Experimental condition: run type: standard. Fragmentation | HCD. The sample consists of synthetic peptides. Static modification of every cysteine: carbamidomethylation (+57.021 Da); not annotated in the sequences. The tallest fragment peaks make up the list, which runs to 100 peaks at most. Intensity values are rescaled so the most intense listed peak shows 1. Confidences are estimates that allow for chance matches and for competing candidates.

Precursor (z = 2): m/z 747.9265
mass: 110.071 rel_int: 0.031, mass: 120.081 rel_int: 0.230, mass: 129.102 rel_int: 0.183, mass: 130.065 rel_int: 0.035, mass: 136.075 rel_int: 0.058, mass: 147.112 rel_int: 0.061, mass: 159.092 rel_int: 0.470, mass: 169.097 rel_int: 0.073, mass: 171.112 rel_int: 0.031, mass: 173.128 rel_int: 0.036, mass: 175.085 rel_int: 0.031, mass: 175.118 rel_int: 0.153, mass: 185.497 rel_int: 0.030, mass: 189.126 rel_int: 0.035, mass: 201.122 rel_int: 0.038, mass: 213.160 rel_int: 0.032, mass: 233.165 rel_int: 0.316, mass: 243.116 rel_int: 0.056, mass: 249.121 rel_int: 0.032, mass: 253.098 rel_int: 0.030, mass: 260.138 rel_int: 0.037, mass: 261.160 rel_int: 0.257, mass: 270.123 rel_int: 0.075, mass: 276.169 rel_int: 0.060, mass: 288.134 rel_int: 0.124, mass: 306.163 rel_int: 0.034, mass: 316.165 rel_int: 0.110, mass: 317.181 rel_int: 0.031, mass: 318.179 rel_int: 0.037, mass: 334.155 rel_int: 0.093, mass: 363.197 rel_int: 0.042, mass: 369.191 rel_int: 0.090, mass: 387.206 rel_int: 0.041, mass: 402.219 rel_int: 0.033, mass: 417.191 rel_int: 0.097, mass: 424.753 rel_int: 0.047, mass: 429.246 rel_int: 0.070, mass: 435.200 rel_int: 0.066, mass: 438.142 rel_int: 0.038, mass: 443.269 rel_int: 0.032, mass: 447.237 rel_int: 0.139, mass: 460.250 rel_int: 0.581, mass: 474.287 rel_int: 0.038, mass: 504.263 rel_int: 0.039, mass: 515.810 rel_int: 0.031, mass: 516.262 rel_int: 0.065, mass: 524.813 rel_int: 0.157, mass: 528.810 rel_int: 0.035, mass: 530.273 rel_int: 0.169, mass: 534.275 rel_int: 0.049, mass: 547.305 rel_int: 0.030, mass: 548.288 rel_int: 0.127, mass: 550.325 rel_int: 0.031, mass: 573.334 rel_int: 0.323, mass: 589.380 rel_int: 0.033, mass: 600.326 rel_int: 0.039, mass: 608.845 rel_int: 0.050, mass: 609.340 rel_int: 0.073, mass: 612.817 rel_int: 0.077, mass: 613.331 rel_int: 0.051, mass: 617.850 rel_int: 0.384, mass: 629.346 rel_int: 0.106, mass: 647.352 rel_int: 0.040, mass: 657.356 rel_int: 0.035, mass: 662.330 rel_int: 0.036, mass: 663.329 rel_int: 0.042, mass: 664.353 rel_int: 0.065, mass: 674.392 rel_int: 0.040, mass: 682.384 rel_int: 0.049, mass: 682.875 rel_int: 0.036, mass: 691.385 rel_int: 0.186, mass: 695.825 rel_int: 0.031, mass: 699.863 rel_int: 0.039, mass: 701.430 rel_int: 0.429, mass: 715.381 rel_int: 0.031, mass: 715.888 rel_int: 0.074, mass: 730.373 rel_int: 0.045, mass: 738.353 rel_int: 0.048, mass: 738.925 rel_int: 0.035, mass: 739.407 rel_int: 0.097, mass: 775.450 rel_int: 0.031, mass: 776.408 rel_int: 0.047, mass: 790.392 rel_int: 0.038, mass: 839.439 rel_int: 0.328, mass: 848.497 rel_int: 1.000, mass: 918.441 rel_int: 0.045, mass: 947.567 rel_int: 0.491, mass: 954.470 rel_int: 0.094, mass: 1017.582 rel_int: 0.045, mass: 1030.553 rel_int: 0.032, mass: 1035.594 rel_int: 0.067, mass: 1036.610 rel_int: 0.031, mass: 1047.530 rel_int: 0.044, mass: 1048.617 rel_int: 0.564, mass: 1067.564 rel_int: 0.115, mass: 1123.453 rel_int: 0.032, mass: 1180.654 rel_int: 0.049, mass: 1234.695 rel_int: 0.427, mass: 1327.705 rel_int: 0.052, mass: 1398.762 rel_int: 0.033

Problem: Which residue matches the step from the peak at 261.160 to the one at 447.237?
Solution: Subtraction gives 186.077, which matches the residue mass of tryptophan (W) (186.079).

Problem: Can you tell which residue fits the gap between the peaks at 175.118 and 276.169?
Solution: The two peaks differ by 101.051; this matches threonine (T), residue mass 101.048.

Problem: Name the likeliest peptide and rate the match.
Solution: IFWTVFKIPSTR
ID confidence: firm

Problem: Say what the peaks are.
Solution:
120.08 imm. F
159.09 imm. W
173.13 internal TV-CO
175.12 y1
201.12 internal TV
233.17 a2
260.14 internal WT-CO
261.16 b2
270.12 internal WT-H2O
276.17 y2
288.13 internal WT
334.16 internal FW
363.20 y3
417.19 internal FWT-H2O
424.75 y7++
435.20 internal FWT
447.24 b3
460.25 y4
474.29 y8++
515.81 y9-H2O++
524.81 y9++
530.27 b4-H2O
548.29 b4
573.33 y5
608.85 y10-H2O++
609.34 y10-NH3++
617.85 y10++
629.35 b5-H2O
647.35 b5
682.38 y11-H2O++
682.88 y11-NH3++
691.39 y11++
701.43 y6
738.93 precursor-H2O++
739.41 precursor-NH3++
776.41 b6-H2O
848.50 y7
947.57 y8
1017.58 b8-H2O
1035.59 b8
1048.62 y9
1234.70 y10
Further peaks fit a co-eluting peptide: PAFLLDPEKYFR (2+, m/z 748.40): b2 169.10, b3 316.17, b4 429.25, b6 657.36, y6 839.44, y7 954.47, y10 1327.71